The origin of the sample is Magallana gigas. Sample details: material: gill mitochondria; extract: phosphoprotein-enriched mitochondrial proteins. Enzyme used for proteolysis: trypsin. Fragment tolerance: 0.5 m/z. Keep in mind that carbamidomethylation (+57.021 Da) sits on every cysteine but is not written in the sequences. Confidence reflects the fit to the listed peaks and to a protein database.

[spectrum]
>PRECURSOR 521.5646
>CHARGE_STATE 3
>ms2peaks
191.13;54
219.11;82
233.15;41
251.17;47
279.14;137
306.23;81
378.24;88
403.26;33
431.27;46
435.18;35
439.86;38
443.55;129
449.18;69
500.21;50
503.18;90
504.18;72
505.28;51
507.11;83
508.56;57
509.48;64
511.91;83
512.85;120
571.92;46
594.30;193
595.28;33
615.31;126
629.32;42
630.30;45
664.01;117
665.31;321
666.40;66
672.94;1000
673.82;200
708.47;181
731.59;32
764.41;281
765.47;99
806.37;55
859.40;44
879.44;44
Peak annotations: y2 at 306.23, y3 at 435.18, y9(2+) at 571.92, y10(2+) at 615.31, y11(2+) at 672.94, y12(2+) at 708.47, b2 at 219.11, b8(2+) at 439.86, b11(2+) at 629.32, y11-H2O(2+) at 664.01, b4-H2O at 403.26, b6-H2O at 630.30, a2 at 191.13
Match: FADSVKDDYSEMR
Match confidence: 0.99
PTMs: none; Formula: C66H99N17O25S; Monoisotopic mass: 1561.6719 Da; Precursor error: +0.1 ppm; Explained intensity: 42%; Cleavages seen: 7 of 12; Order not shown by the fragments: V5-D8, Y9-S10, M12-R13